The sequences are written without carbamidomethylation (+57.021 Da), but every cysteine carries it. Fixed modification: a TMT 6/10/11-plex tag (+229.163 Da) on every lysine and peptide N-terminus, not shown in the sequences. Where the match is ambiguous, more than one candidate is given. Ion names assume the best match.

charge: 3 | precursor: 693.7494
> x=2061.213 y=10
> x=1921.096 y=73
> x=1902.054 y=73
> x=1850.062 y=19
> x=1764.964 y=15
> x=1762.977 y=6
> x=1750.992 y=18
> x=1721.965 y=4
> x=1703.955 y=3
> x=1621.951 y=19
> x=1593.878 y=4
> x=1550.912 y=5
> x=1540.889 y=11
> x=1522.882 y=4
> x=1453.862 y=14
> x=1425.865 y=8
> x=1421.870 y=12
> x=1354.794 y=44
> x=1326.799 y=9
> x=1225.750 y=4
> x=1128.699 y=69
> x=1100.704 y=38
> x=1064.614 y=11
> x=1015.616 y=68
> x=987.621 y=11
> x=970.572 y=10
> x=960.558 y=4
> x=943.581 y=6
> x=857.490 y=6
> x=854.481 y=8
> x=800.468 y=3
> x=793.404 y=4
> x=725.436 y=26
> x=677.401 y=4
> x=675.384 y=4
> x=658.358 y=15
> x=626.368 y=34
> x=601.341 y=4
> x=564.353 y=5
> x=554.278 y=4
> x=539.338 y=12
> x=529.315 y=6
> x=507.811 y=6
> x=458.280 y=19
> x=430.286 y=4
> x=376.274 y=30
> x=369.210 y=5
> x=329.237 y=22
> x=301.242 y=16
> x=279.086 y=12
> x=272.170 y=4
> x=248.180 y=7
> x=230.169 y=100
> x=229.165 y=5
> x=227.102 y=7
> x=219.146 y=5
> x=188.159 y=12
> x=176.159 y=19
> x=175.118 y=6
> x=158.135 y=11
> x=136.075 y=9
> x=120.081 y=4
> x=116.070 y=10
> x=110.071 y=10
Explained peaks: 376.274 = y1 | 539.338 = y2 | 626.368 = y3 | 725.436 = y4 | 854.481 = y5 | 1064.614 = y7 | 1421.870 = y8 | 1550.912 = y9 | 1621.951 = y10 | 1750.992 = y11 | 329.237 = b1 | 458.280 = b2 | 529.315 = b3 | 658.358 = b4 | 1015.616 = b5 | 1128.699 = b6 | 1225.750 = b7 | 1354.794 = b8 | 1453.862 = b9 | 1540.889 = b10 | 1703.955 = b11 | 1522.882 = b10-H2O | 301.242 = a1 | 430.286 = a2 | 987.621 = a5 | 1100.704 = a6 | 1326.799 = a8 | 1425.865 = a9 | 227.102 = internal-PE | 136.075 = Imm-Y | 230.169 = whole tag
Likeliest peptide: VEAEKLPEVSYK, probability 99%
Modifications: only the fixed ones
Chemical formula: C87[13C]12H162N17[15N]3O27
Precursor error: +1.5 ppm
Share of listed intensity explained: 64%
Cleavages seen: 11 of 11
Protein match: Thioredoxin domain-containing protein (NEMVEDRAFT_v1g89807, A7RQK5)
Location: 36-47

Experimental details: The sample was sourced from Nematostella vectensis. Experimental condition: material: decellularized mesoglea (extracellular matrix). Cleaved with trypsin. Acquisition instrument: Q Exactive.